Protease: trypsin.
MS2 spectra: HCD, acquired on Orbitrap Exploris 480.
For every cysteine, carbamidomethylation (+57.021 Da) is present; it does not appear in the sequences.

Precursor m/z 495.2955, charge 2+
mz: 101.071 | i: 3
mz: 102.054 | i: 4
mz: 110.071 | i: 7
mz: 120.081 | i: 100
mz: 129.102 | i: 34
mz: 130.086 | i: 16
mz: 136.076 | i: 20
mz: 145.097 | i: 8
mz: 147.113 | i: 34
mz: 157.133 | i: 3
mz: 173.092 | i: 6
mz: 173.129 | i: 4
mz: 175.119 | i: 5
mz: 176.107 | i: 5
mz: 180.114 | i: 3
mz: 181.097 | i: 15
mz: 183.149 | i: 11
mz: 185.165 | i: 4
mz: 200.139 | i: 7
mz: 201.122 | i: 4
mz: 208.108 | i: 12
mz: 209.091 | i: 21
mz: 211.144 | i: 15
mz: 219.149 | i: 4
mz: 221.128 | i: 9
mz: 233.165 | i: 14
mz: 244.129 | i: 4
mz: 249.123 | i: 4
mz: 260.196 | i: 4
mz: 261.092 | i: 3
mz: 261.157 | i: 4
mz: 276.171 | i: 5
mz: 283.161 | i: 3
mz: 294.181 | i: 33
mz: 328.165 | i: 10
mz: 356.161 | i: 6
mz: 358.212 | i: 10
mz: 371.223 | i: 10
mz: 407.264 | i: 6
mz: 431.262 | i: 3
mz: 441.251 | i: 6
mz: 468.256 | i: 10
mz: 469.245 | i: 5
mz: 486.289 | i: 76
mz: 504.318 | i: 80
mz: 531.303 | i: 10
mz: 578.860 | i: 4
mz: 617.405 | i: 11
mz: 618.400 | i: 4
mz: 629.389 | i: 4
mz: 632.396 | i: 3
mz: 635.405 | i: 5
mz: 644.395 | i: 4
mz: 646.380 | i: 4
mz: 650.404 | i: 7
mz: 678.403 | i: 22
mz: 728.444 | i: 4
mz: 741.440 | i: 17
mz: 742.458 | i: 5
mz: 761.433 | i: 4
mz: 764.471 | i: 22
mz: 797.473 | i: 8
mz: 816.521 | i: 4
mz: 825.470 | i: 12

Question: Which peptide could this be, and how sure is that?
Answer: QPFLPLFK
Chance of being right: 99%

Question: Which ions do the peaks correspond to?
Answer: y1 at 147.113 | y2 at 294.181 | y3 at 407.264 | y4 at 504.318 | y5 at 617.405 | y6 at 764.471 | y7++ at 431.262 | y1-H2O at 129.102 | y1-NH3 at 130.086 | y2-H2O at 276.171 | b2-H2O at 208.108 | b2-NH3 at 209.091 | b3-NH3 at 356.161 | b4-H2O at 468.256 | b4-NH3 at 469.245 | b6-H2O at 678.403 | b7-H2O at 825.470 | a1 at 101.071 | parent-H2O++ at 486.289 | int(LP-CO) at 183.149 | int(LP) at 211.144 | int(FL-CO) at 233.165 | int(FL) at 261.157 | int(PFL) at 358.212 | immonium F at 120.081

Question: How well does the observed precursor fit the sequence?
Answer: Error +1.9 ppm vs. calculated m/z 495.2946.

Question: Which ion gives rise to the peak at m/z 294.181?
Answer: That's y2 at m/z 294.181, in other words the last 2 residues (FK), charge 1+.

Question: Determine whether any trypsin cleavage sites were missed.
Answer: The peptide contains none.

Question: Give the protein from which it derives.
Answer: 4Fe-4S binding domain protein (HMPREF2531_05590, A0A139KM40, Bacteroides intestinalis), residues 269 to 276 (not unique: other genes encoding it, 7).